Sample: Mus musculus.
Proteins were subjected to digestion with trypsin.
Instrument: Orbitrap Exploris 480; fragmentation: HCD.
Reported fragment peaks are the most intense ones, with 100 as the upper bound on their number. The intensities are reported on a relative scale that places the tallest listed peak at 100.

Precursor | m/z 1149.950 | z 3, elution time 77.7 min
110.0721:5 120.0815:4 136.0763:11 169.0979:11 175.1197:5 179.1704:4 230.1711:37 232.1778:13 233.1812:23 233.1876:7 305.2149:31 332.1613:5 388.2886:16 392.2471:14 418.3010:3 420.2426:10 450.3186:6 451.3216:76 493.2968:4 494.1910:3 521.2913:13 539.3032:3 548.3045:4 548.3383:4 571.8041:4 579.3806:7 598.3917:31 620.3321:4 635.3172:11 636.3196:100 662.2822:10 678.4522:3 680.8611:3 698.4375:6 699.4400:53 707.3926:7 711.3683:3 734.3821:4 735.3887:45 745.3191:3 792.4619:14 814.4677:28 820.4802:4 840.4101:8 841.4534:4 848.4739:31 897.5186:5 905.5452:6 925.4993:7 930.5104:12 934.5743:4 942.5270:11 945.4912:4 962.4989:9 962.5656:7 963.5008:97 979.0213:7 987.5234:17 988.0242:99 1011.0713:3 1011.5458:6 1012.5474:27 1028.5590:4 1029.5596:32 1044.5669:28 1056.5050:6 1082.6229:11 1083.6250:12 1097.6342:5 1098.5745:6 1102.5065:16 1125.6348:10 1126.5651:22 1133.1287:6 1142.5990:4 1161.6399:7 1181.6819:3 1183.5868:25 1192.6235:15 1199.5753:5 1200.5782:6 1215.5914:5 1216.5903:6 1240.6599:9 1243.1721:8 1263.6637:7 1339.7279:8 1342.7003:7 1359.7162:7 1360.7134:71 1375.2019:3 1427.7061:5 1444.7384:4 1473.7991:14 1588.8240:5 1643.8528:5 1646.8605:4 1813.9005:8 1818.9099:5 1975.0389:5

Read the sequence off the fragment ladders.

With m/z 1149.950 and charge 3+, the precursor has a neutral mass of 3446.828 Da.

We read the y series from the C-terminus, starting from water plus a proton (19.018):
y1 451.3216: +432.3038 = K(+304.21)
y2 598.3917: +147.0701 = F
y3 699.4400: +101.0483 = T
y4 814.4677: +115.0277 = D
y5 942.5270: +128.0593 = Q
y6 1029.5596: +87.0326 = S
y7 1192.6235: +163.0639 = Y
y8 1263.6637: +71.0402 = A
y9 1360.7134: +97.0497 = P
y10 1473.7991: +113.0857 = L/I
y11 1588.8240: +115.0249 = D
From the end of the y ladder to the whole peptide (MH+): 1859.01 = a stretch that the mass alone does not identify

b ions in order from the N-terminus, measured from a proton (1.007):
b1 392.2471: +391.2398 = S with the terminal +304.21
b2 521.2913: +129.0442 = E
b3 636.3196: +115.0283 = D
b4 735.3887: +99.0691 = V
b5 848.4739: +113.0852 = L/I
b6 963.5008: +115.0269 = D
b7 1126.5651: +163.0643 = Y
b8 1183.5868: +57.0217 = G
b10 1427.7061: +244.1193 = a gap, perhaps F + P, or L/I + M
b12 1975.0389: +547.3328 = a gap, perhaps D + K(+304.21)

From b 1427.7061, y 1588.8240 and the neutral mass: 432.31 = K(+304.21)

Combined: (+304.21)-SEDVLDYG[244.1193]K(+304.21)DLPAYSQDTFK(+304.21). These steps give only the mass of each gap. I and L are not distinguished.

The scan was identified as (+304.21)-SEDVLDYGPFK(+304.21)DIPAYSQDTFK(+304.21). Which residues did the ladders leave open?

PF accounts for the 244.1193 gap (calc. 244.121).
The whole peptide comes to 3446.807 Da, against 3446.828 measured.

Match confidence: secure
Peak labels:
- 451.3216: y1
- 598.3917: y2
- 699.4400: y3
- 814.4677: y4
- 942.5270: y5
- 1029.5596: y6
- 1192.6235: y7
- 1263.6637: y8
- 1360.7134: y9
- 680.8611: y9²⁺
- 1473.7991: y10
- 1588.8240: y11
- 1011.0713: y12²⁺
- 1133.1287: y14²⁺
- 1161.6399: y15²⁺
- 1243.1721: y16²⁺
- 392.2471: b1
- 521.2913: b2
- 636.3196: b3
- 735.3887: b4
- 848.4739: b5
- 963.5008: b6
- 1126.5651: b7
- 1183.5868: b8
- 1427.7061: b10
- 930.5104: b11²⁺
- 1975.0389: b12
- 988.0242: b12²⁺
- 1044.5669: b13²⁺
- 1375.2019: b19²⁺
- 925.4993: y5-NH3
- 1011.5458: y6-H2O
- 1342.7003: y9-H2O
- 945.4912: b6-H2O
- 979.0213: b12-H2O²⁺
- 493.2968: a2
- 707.3926: a4
- 820.4802: a5
- 1098.5745: a7
- 169.0979: internal PA
- 332.1613: internal PAY
- 494.1910: internal YSQD
- 548.3383: internal K(+304.21)D
- 662.2822: internal PAYSQD
- 792.4619: internal PFK(+304.21)D
- 905.5452: internal PFK(+304.21)DI
- 120.0815: imm F
- 136.0763: imm Y
- 305.2149: cleaved tag